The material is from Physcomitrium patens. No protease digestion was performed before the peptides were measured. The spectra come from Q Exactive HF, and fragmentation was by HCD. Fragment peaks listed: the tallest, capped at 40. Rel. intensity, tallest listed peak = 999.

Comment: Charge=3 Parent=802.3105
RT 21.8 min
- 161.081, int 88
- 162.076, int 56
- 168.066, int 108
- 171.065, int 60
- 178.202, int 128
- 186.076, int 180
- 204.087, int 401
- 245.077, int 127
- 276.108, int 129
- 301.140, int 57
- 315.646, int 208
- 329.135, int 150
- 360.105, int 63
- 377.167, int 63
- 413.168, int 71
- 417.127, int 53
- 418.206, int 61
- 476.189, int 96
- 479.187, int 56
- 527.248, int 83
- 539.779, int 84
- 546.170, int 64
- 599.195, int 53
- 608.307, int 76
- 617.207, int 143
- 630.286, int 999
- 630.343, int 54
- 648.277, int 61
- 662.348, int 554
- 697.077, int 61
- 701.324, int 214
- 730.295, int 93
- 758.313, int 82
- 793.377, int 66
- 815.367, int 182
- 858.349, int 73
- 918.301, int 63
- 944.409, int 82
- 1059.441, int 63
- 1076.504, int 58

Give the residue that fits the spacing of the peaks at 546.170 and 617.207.
gap=71.037; residue=alanine (A); residue mass=71.037

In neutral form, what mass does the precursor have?
The value is 2403.910 Da, the product of (m/z − 1.00728) and 3.

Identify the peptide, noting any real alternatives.
#1 ADDDEALQDEDEDENAPDRDQ [99%]

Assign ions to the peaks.
245.077 → y2-NH3+
315.646 → y5++
360.105 → internal DDE
417.127 → b4+
418.206 → y3+
546.170 → b5+
599.195 → b6-H2O+
617.207 → b6+
630.286 → y5+
701.324 → y6+
730.295 → b7+
815.367 → y7+
858.349 → b8+
944.409 → y8+
1059.441 → y9+

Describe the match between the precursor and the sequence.
m/z calculated: 802.3092. Resulting error: +1.6 ppm.

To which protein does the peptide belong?
Transportin-1 (LOC112278389, A0A7I4CZ63), residues 314 to 334 (shared; other genes: 1).